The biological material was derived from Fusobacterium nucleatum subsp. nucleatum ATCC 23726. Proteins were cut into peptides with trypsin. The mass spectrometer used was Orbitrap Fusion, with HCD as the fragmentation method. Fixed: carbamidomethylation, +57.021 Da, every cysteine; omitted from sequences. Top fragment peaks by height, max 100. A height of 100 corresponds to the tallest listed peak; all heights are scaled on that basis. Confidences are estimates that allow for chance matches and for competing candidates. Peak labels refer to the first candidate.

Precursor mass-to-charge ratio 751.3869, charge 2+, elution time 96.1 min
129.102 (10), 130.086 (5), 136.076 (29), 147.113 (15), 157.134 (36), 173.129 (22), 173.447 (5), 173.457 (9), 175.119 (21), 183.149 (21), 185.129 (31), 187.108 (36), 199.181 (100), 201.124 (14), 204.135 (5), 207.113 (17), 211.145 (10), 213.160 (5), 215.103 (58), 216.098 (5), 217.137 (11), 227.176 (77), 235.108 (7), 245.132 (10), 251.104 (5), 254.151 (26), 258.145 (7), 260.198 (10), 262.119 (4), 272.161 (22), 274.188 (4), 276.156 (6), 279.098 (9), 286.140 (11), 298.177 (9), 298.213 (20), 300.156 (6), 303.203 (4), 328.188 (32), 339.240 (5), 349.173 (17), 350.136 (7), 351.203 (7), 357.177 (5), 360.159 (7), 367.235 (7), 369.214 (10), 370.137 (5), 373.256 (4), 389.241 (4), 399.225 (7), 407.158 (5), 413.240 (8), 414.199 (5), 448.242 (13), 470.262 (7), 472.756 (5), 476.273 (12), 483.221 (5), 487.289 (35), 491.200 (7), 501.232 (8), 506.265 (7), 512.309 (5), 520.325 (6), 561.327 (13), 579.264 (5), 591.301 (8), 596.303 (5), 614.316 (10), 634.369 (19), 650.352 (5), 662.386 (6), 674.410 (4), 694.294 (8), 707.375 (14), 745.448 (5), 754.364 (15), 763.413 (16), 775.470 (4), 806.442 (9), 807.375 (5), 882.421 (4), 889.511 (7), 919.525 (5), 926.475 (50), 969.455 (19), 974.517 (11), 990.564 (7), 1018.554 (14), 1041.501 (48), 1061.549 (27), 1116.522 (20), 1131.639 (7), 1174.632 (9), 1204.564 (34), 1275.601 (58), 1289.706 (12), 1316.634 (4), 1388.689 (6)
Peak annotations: 175.12 is y_1 +R | 274.19 is y_2 +V | 373.26 is y_3 +V | 520.33 is y_4 +F | 634.37 is y_5 +N | 763.41 is y_6 +E | 926.48 is y_7 +Y | 1041.50 is y_8 +D | 1204.56 is y_9 +Y | 1275.60 is y_10 +A | 1388.69 is y_11 +L | 227.18 is b_2 +IL | 298.21 is b_3 +A | 199.18 is a_2 | 350.14 is internal AYD | 407.16 is internal YEN | 136.08 is imm Y
Suggested sequence: ILAYDYENFVVR - very high, 99%
Elemental formula: C71H104N16O20
Theoretical neutral mass: 1500.7613 Da
Precursor error: -1.4 ppm
Share of listed intensity explained: 35%
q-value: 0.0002
Taxon: Fusobacterium nucleatum
Measured neutral mass: 1500.759 Da
Likely also present: ALSIFSQYDSLEK, 2+, precursor 750.88. Ions: 147.11 is y_1 | 185.13 is b_2 | 272.16 is b_3 | 276.16 is y_2 | 389.24 is y_3 | 476.27 is y_4 | 591.30 is y_5 | 754.36 is y_6 | 882.42 is y_7 | 969.46 is y_8 | 1116.52 is y_9 | 1316.63 is y_11